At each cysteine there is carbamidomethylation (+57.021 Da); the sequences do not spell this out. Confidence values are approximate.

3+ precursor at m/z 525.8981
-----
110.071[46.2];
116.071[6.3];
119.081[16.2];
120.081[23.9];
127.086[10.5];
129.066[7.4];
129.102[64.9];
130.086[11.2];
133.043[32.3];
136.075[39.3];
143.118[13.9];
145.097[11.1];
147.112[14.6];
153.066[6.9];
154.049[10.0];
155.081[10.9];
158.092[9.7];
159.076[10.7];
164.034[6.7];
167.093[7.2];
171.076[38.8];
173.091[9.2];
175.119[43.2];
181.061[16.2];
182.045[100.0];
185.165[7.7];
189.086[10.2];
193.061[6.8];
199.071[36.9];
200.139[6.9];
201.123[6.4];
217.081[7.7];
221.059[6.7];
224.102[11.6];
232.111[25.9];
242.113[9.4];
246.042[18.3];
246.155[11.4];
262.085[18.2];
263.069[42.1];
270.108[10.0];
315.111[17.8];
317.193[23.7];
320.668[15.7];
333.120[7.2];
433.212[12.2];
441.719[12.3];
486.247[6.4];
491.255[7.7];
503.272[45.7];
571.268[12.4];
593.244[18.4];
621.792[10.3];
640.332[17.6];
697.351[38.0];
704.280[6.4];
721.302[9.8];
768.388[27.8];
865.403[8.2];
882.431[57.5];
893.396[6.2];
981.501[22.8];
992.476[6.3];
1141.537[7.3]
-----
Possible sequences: {"DM[Oxidation]ATCVNAGHWAAR": 0.99}
Molecular formula: C64H98N22O21S2; Calculated monoisotopic mass: 1574.6718 Da; Explained intensity: 47%; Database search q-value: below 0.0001; Observed mass: 1574.672 Da; Order not fixed by the main ion series: D1-M2
Matched peaks:
Imm-H	110.071
Imm-C(cam)	133.043
y1-NH3	158.092
y1	175.119
b2-CH4SO	199.071
y2	246.155
b2	263.069
b3-CH4SO	270.108
internal ATC-H2O	315.111
y3	317.193
y5^2+	320.668
internal ATC	333.120
y8^2+	441.719
y4-NH3	486.247
y9^2+	491.255
y4	503.272
y10^2+	571.268
y11^2+	621.792
y5	640.332
y6	697.351
y7	768.388
y8-NH3	865.403
y8	882.431
y9	981.501
y10	1141.537

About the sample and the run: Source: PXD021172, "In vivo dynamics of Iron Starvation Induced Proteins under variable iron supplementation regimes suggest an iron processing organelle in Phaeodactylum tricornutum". Derived from Phaeodactylum tricornutum. Conditions of this sample: material: cells. Digestion of the proteins employed trypsin. Acquired on Q Exactive Plus.